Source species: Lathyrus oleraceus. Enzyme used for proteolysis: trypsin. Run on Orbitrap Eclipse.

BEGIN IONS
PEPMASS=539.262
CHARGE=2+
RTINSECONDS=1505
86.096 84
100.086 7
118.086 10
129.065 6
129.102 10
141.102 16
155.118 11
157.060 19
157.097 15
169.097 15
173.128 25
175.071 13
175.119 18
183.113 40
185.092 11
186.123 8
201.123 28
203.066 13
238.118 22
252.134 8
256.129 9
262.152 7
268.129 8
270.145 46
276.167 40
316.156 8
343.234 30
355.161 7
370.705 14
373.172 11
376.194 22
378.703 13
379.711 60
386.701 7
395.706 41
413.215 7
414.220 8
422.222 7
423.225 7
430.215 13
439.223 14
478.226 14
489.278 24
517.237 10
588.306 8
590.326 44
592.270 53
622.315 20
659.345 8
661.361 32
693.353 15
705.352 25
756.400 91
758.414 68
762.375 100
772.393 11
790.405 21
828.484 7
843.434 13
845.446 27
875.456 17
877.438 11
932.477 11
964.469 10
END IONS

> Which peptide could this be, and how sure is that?
SDLGLNSDTR
Match confidence: confident, 99%
Next best: nothing close

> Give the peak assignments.
* 86.096 = imm L/I
* 175.071 = a_2
* 175.119 = y_1
* 203.066 = b_2
* 276.167 = y_2
* 355.161 = b_4-H2O
* 373.172 = b_4
* 478.226 = y_4
* 592.270 = y_5
* 705.352 = y_6
* 762.375 = y_7
* 875.456 = y_8

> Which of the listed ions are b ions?
b2 and b4.

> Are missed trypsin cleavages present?
No site was missed.